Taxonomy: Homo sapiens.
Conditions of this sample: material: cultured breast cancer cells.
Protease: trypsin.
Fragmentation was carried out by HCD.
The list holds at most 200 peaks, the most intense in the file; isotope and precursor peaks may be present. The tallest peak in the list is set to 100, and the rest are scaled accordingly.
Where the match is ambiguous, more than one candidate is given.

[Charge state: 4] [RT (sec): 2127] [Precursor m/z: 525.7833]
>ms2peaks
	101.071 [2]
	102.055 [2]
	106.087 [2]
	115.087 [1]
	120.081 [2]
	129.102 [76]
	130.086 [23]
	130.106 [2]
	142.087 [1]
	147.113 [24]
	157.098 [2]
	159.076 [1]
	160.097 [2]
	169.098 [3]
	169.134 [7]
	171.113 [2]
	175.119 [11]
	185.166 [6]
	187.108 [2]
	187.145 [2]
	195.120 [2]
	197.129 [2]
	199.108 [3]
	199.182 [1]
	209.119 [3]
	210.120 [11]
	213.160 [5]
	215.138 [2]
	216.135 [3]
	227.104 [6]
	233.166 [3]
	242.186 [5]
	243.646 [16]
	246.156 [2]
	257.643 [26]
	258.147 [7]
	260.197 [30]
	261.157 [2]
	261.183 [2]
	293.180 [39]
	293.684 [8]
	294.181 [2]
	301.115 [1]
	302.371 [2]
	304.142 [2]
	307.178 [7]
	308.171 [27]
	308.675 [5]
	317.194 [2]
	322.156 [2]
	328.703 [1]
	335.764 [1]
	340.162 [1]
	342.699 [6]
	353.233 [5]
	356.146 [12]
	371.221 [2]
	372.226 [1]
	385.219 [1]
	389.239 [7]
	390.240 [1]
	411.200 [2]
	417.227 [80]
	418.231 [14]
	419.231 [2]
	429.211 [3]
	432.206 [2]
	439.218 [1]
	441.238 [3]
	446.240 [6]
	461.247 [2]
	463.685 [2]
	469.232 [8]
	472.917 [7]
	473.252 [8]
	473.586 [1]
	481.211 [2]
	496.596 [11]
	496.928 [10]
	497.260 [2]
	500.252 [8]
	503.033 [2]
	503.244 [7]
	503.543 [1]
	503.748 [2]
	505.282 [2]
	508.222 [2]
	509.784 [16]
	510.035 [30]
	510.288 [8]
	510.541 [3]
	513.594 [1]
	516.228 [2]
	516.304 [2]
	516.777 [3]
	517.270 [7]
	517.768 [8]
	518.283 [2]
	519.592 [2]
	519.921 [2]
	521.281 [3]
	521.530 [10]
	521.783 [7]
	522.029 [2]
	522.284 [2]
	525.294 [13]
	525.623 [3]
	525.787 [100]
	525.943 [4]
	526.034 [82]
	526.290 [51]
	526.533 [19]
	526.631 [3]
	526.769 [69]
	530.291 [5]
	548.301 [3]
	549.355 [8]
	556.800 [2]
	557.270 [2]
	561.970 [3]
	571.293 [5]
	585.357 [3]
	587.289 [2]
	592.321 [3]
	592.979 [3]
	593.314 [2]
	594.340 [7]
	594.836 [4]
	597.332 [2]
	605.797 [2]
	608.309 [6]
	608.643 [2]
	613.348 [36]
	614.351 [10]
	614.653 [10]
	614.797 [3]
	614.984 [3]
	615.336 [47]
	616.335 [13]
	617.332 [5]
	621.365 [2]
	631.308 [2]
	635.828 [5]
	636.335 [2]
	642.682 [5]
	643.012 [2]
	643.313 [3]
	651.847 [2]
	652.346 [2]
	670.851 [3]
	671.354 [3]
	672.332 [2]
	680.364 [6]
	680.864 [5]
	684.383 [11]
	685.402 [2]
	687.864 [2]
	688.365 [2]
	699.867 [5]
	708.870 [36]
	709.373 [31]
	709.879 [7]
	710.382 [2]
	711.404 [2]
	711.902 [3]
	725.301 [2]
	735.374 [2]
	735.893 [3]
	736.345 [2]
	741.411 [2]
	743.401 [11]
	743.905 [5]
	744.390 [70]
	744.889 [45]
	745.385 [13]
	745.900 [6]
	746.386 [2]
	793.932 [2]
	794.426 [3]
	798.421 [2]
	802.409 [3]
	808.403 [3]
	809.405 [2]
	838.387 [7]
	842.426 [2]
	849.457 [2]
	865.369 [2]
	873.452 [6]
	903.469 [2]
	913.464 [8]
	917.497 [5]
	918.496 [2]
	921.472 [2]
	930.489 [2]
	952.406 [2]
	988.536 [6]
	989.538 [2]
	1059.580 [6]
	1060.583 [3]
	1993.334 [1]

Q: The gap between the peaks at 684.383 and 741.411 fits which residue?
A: It works out to 57.028, which fits glycine (G) (residue mass 57.021).

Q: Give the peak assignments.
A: y1 +K = 147.113, y2 +I = 260.197, y3 +E = 389.239, y4 +E = 518.283, y5 +P = 615.336, y5^2 = 308.171, y8 +SSK = 917.497, y9 +A = 988.536, y10 +A = 1059.580, y10^2 = 530.291, y11^2 +K = 594.340, y12^2 +D = 651.847, y13^2 +G = 680.364, y14^2 +G = 708.870, y14^3 = 472.917, y15^2 +A = 744.390, y15^3 = 496.596, y16^2 +V = 793.932, y17^3 +P = 561.970, b2 +M[Oxidation]R = 304.142, b3 +I = 417.227, b3^2 = 209.119, b4^2 +P = 257.643, b5 +V = 613.348, b5^2 = 307.178, b6 +A = 684.383, b6^2 = 342.699, b7 +G = 741.411, b8 +G = 798.421, b9 +D = 913.464, b10^2 +K = 521.281, b11^2 +A = 556.800, b12^2 +A = 592.321, b13^2 +S = 635.828, b15^2 +SK = 743.401, b17^3 +PE = 571.293, y1-H2O = 129.102, y1-NH3 = 130.086, y2-H2O = 242.186, y5-H2O = 597.332, y10-NH3^2 = 521.783, y14-H2O^2 = 699.867, y15-H2O^2 = 735.374, b3-CH4SO = 353.233, b5-CH4SO = 549.355, b9-CH4SO = 849.457, a5 = 585.357, precursor-CH4SO^4 = 509.784, precursor-NH3^4 = 521.530, precursor^4 = 525.787, int(AS) = 159.076, int(PV-CO) = 169.134, int(VA) = 171.113, int(PV) = 197.129, int(PE-CO) = 199.108, int(SK) = 216.135, int(PE) = 227.104, int(AGGD) = 301.115, int(PEE) = 356.146, int(PEEI) = 469.232, immonium E = 102.055, y1-H2O+i = 130.106, b4^2+i = 258.147, y5^2+i = 308.675, y3+i = 390.240, b3+i = 418.231, b3+2i = 419.231, y14^3+i = 473.252, y14^3+2i = 473.586, y15^3+i = 496.928, y15^3+2i = 497.260, precursor-CH4SO^4+i = 510.035, precursor-CH4SO^4+2i = 510.288, precursor-CH4SO^4+3i = 510.541, y10-NH3^2+i = 522.284, precursor^4+i = 526.034, y11^2+i = 594.836, b5+i = 614.351, y5+i = 616.335, b13^2+i = 636.335, y12^2+i = 652.346, y13^2+i = 680.864, y14^2+i = 709.373, y14^2+2i = 709.879, y14^2+3i = 710.382, b15^2+i = 743.905, y15^2+i = 744.889, y15^2+2i = 745.385, y16^2+i = 794.426, y8+i = 918.496, y9+i = 989.538, y10+i = 1060.583

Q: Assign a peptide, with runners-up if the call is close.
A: M[Oxidation]RIPVAGGDKAASSKPEEIK
Assignment confidence: 99%

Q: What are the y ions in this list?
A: y1, y2, y3, y4, y5, y8, y9, y10, y11, y12, y13, y14, y15, y16 and y17.

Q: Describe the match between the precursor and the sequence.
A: Calculated m/z: 525.7834; error: -0.2 ppm.

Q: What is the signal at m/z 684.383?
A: Peak at m/z 684.383, assigned b6: the first 6 residues (MRIPVA), charge 1+.